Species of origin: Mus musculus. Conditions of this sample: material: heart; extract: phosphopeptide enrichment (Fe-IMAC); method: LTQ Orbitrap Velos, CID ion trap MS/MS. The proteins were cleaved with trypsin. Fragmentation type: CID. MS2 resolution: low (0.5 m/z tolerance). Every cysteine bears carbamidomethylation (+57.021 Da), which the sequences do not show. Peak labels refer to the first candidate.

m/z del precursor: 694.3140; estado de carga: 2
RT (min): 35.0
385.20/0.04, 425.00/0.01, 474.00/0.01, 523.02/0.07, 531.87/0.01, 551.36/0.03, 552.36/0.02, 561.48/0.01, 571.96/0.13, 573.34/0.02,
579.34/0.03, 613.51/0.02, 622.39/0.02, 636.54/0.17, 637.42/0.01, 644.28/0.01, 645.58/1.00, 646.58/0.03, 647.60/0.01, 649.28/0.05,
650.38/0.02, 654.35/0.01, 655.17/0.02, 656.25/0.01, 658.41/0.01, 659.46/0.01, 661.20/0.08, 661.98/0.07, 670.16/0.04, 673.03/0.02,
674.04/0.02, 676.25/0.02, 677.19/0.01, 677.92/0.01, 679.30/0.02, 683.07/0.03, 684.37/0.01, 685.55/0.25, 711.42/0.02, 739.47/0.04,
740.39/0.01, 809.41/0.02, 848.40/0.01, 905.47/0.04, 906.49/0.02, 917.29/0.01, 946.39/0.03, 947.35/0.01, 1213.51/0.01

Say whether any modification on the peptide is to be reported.
Yes. The peptide carries the following: phosphorylation on S9.

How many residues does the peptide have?
A total of 12 residues.

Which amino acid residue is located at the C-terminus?
It is arginine (R).

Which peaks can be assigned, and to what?
385.20 → y3
649.28 → y5
946.39 → y7
571.96 → y9^2
622.39 → y10^2
579.34 → b6
739.47 → b7
551.36 → y5-H3PO4
711.42 → y6-H3PO4
848.40 → y7-H3PO4
573.34 → y10-H3PO4^2
905.47 → b9-H3PO4
645.58 → prec-H3PO4^2
685.55 → prec-H2O^2
650.38 → y5 13C
740.39 → b7 13C
906.49 → b9-H3PO4 13C

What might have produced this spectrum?
SGTPVHCPS[Phospho]PIR
Probability: 0.99

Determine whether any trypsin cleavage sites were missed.
No site was missed.

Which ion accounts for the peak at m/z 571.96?
m/z 571.96 is identified as y9^2, representing the last 9 residues (PVHCPSPIR), charge 2+.

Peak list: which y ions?
y3, y5, y7, y9 and y10.